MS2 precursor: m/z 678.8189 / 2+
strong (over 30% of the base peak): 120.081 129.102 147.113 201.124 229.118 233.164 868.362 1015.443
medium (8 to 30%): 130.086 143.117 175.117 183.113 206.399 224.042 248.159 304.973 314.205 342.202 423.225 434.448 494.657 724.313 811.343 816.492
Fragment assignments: 147.113 y1 | 423.225 y3 | 724.313 y6 | 811.343 y7 | 868.362 y8 | 1015.443 y9 | 229.118 b2 | 342.202 b3 | 129.102 y1-H2O | 130.086 y1-NH3 | 201.124 a2 | 314.205 a3 | 120.081 F immonium
Candidate: LDIFGSGEDFEK [near certain, 99%]
Elemental formula: C61H89N13O22
Calculated monoisotopic mass: 1355.6245 Da
Precursor mass error: -0.9 ppm
Bonds covered: 7 of 11
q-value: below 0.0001
Protein: Poly(glycerol-phosphate) alpha-glucosyltransferase (tagE, P13484)
Protein positions: 381-392
Protein's organism: Bacillus subtilis

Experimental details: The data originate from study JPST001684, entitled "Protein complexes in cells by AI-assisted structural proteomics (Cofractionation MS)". The sample was prepared from Bacillus subtilis subsp. subtilis str. 168. The study maps protein–protein interactions in Bacillus subtilis by combining in-cell crosslinking MS, co-fractionation MS and AlphaFold-Multimer structure prediction. In this co-fractionation dataset, lysates of cells crosslinked in vivo with DSSO and of untreated cells (three replicates each) were separated by size exclusion chromatography and fractions analysed by label-free LC-MS/MS to compare co-elution profiles. Recorded for this sample: strain: 168. Peptides were produced with trypsin as the protease. MS/MS acquired on Q Exactive.